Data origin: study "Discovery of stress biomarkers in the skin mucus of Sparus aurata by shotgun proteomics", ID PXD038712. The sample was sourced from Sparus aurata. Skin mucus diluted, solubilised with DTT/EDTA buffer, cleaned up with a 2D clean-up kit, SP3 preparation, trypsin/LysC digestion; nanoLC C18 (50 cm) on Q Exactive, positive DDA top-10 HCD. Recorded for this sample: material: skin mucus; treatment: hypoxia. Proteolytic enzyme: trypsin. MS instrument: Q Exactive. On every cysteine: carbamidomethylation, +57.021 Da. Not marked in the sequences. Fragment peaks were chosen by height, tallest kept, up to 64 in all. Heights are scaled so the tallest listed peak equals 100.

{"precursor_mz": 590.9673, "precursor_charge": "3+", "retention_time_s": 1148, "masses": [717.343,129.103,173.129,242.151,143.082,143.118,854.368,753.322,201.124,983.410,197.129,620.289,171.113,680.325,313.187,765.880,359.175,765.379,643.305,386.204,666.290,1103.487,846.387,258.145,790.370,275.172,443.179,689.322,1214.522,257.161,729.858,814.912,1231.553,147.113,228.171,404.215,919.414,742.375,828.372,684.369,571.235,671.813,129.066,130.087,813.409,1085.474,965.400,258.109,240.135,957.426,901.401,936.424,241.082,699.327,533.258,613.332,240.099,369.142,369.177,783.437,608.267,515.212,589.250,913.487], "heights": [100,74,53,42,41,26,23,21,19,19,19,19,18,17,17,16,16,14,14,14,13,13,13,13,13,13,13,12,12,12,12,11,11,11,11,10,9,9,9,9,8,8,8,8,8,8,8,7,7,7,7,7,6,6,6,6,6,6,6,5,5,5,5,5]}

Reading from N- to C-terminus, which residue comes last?
K, lysine.

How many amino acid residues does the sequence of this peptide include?
Its length is 16 residues.

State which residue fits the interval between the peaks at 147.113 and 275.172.
Observed difference: 128.059. Matching residue: glutamine (Q). Residue mass: 128.059.

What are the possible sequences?
AAVAVKQEQEPSEEQK
Reliability: 0.99

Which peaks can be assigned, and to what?
147.113 y1
275.172 y2
404.215 y3
533.258 y4
620.289 y5
717.343 y6
359.175 y6++
846.387 y7
1103.487 y9
1231.553 y10
680.325 y11++
729.858 y12++
765.379 y13++
814.912 y14++
143.082 b2
242.151 b3
313.187 b4
129.103 y1-H2O
130.087 y1-NH3
257.161 y2-H2O
258.145 y2-NH3
386.204 y3-H2O
699.327 y6-H2O
828.372 y7-H2O
957.426 y8-NH3
1085.474 y9-H2O
1214.522 y10-NH3
671.813 y11-NH3++
143.118 int AV-CO
171.113 int AV
228.171 int VK
240.099 int QE-H2O
258.109 int QE
443.179 int EPSE
515.212 int QEQE
571.235 int PSEEQ
765.880 y13++ isotope

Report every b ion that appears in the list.
b2, b3 and b4.

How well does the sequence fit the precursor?
Error in ppm: +0.3 (calculated m/z 590.9671).

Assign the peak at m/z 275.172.
The ion y2 accounts for m/z 275.172: the last 2 residues (QK), charge 1+.